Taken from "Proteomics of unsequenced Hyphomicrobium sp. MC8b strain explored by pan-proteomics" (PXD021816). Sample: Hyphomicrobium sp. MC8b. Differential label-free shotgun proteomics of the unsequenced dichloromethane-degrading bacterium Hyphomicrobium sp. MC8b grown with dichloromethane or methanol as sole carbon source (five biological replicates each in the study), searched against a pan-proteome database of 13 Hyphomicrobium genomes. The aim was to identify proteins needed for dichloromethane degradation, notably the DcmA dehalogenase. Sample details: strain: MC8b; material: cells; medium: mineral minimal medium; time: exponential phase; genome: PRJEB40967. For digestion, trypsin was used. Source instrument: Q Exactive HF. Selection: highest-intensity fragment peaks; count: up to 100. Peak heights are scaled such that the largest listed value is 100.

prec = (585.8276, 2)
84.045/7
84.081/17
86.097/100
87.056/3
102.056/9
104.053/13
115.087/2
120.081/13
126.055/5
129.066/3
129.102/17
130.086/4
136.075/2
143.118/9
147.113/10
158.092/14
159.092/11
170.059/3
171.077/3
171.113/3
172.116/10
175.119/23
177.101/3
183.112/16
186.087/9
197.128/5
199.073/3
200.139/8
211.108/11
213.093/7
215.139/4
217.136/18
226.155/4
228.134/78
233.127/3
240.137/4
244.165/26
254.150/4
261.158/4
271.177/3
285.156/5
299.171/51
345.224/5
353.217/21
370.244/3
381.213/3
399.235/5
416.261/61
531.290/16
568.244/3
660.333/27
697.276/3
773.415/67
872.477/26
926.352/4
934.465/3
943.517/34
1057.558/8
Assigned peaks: y1 = 175.12; y3 = 345.22; y4 = 416.26; y5 = 531.29; y6 = 660.33; y7 = 773.42; y8 = 872.48; y9 = 943.52; y10 = 1057.56; b2 = 228.13; b3 = 299.17; y1-NH3 = 158.09; y4-NH3 = 399.24; b2-NH3 = 211.11; b4-NH3 = 381.21; a2 = 200.14; a3 = 271.18; int(AG) = 129.07; int(AV-CO) = 143.12; int(AV) = 171.11; int(NA) = 186.09; int(NAV) = 285.16; E-H2O immonium = 84.05; L/I immonium = 86.10; N immonium = 87.06; E immonium = 102.06
Proposed sequence: INAVIEDAGLR (0.99)
Monoisotopic mass: 1169.6404 Da; Precursor mass error: +0.2 ppm; Neutral mass: 1169.641 Da; Residues the ladder does not order: G9-L10